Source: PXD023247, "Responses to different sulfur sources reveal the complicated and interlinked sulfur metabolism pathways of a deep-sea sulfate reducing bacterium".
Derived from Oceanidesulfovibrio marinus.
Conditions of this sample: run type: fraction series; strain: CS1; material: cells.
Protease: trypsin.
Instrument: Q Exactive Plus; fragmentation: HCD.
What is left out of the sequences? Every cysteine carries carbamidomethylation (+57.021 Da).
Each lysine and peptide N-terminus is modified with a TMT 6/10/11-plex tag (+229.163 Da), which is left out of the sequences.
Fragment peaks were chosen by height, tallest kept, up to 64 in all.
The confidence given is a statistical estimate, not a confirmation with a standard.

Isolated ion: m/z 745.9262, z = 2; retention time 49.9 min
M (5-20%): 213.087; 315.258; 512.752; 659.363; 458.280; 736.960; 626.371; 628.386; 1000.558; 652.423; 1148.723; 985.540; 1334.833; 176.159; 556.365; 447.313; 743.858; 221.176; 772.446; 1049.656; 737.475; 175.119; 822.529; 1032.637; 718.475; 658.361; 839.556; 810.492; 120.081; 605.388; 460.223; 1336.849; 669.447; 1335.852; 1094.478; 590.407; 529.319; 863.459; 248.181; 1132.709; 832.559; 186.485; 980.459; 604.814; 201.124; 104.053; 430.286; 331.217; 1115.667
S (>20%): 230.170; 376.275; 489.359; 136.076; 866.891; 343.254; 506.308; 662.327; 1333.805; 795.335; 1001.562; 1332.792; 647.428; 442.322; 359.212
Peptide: LVADIEDALFR - 0.90
Mods: only the fixed ones; Calculated mass: 1489.8343 Da; Precursor mass error: +2.4 ppm; Cleavages seen: 5 of 10; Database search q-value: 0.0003; Residues whose order the peaks leave open: A3-D4, I5-D7, A8-F10
Explained peaks: 175.12 -> y1, 506.31 -> y4, 863.46 -> y7, 343.25 -> b1, 442.32 -> b2, 628.39 -> b4, 985.54 -> b7, 315.26 -> a1, 120.08 -> F immonium, 230.17 -> intact tag